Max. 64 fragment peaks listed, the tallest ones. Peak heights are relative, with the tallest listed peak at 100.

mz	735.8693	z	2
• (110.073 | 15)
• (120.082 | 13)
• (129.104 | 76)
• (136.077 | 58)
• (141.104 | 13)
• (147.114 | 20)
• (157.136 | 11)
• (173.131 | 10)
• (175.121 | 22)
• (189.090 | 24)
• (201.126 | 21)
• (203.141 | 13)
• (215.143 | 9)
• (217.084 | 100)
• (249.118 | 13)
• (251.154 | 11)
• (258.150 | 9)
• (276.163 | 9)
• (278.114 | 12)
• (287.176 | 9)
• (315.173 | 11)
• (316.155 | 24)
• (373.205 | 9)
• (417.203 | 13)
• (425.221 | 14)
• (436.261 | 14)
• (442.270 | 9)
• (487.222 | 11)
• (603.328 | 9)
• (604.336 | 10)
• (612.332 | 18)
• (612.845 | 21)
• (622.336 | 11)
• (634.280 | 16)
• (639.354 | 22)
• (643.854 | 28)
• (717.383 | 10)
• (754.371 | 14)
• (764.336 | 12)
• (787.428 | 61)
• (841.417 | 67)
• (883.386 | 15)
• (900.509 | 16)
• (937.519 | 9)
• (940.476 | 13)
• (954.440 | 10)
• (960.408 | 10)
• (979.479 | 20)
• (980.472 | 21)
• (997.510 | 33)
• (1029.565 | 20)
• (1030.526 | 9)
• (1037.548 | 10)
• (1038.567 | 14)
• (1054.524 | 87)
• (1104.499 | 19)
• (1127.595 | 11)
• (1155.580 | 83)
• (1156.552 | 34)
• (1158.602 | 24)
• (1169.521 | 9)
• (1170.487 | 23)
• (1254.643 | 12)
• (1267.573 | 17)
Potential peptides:
1. SEVTGGVSDTISYR 99%
Formula: C61H99N17O25
Calculated mass: 1469.6998 Da
Precursor mass error: +16.5 ppm
Intensity explained: 46%
Bonds covered: 8 of 13
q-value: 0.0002
From protein: Allograft inflammatory factor 1-like (AIF1L, Q9BQI0)
Residues: 93-106
Species: Homo sapiens
Neutral mass: 1469.724 Da
Fragment ions: 136.077 -> imm. Y, 173.131 -> int(VT-CO), 175.121 -> y1, 189.090 -> a2, 201.126 -> int(VT), 215.143 -> int(TI), 217.084 -> b2, 258.150 -> int(VTG), 315.173 -> int(VTGG), 316.155 -> b3, 417.203 -> b4, 425.221 -> y3, 639.354 -> y5, 841.417 -> y7, 980.472 -> y9-NH3, 997.510 -> y9, 1054.524 -> y10, 1155.580 -> y11, 1254.643 -> y12

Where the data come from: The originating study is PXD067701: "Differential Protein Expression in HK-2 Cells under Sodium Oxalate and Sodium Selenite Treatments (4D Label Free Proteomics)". Sample source (organism): Homo sapiens. Recorded for this sample: strain: HK-2; material: cells. Protein cleavage by trypsin. Fragmentation: HCD; instrument: Q Exactive.